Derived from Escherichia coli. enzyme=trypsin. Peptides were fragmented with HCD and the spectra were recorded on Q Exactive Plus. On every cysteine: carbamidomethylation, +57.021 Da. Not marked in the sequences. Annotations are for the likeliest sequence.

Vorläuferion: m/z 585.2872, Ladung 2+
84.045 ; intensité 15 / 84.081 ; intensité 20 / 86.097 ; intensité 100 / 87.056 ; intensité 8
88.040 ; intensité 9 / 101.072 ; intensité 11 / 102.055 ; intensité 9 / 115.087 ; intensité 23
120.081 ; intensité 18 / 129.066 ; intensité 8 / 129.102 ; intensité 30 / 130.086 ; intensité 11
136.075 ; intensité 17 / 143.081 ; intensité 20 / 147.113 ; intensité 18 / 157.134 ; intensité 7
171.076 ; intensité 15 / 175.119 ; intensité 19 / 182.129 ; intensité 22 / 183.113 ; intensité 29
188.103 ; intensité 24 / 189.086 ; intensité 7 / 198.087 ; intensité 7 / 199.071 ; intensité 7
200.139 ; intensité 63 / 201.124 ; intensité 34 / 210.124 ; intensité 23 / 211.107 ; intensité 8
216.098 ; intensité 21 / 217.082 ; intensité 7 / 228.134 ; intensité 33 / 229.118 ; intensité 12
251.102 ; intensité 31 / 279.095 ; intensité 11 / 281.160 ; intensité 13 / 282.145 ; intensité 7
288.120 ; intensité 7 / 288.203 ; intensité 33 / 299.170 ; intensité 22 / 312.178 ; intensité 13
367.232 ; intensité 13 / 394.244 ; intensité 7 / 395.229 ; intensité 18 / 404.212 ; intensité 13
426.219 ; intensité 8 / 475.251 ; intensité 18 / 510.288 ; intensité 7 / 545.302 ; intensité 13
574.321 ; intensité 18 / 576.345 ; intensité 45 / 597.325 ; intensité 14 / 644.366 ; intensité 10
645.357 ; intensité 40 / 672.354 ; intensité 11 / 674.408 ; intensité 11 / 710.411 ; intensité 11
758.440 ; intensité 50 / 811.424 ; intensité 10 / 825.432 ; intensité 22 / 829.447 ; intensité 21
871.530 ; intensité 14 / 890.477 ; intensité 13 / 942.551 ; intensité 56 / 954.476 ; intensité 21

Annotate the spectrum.
147.113: y1+; 510.288: y4+; 597.325: y5+; 299.170: y5++; 710.411: y6+; 825.432: y7+; 954.476: y8+; 216.098: b2+; 129.102: y1-H2O+; 130.086: y1-NH3+; 404.212: y7-H2O++; 198.087: b2-H2O+; 199.071: b2-NH3+; 87.056: a1+; 188.103: a2+; 84.045: imm. E-H2O; 84.081: imm. K-NH3; 86.097: imm. L/I; 88.040: imm. D; 102.055: imm. E; 136.075: imm. Y

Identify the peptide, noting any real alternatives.
NTEDLSSYLK, probability 0.99
Likely co-fragmented peptide: QVAILAVAGAEK, charge 2, m/z 585.35; its peaks: 228.134: b2+; 475.251: y5+; 574.321: y6+; 645.357: y7+; 758.440: y8+; 871.530: y9+